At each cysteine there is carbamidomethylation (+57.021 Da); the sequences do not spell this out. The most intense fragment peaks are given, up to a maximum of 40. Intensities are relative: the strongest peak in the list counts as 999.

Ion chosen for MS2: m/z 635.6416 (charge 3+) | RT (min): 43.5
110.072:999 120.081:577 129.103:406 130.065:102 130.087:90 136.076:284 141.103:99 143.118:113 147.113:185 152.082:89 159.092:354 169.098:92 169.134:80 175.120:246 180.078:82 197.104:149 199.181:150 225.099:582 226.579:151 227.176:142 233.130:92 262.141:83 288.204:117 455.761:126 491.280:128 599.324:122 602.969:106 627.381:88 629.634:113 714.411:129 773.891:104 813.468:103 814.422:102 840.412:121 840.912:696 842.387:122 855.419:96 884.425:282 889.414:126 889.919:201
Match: HSPFFAGYRPQ(+0.98)FYMR - uncertain
Fragment matches:
* 110.072 = immonium H
* 120.081 = immonium F
* 136.076 = immonium Y
* 175.120 = y1+
* 197.104 = a2+
* 225.099 = b2+
* 629.634 = prec-H2O+++
* 840.912 = y13++
* 842.387 = y6+
* 884.425 = y14++
* 889.414 = b8-H2O+

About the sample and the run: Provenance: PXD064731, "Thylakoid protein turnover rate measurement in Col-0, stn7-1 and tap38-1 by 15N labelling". This sample is of Arabidopsis thaliana origin. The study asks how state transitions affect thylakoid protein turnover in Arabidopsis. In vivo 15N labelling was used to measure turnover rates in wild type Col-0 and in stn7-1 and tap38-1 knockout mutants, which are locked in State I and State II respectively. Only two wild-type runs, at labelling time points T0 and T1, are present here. Conditions of this sample: strain: Col-0; genotype: wild type; treatment: 15N metabolic labelling. Cleavage enzyme: trypsin. Fragmentation by HCD; spectra measured on Orbitrap Exploris 240.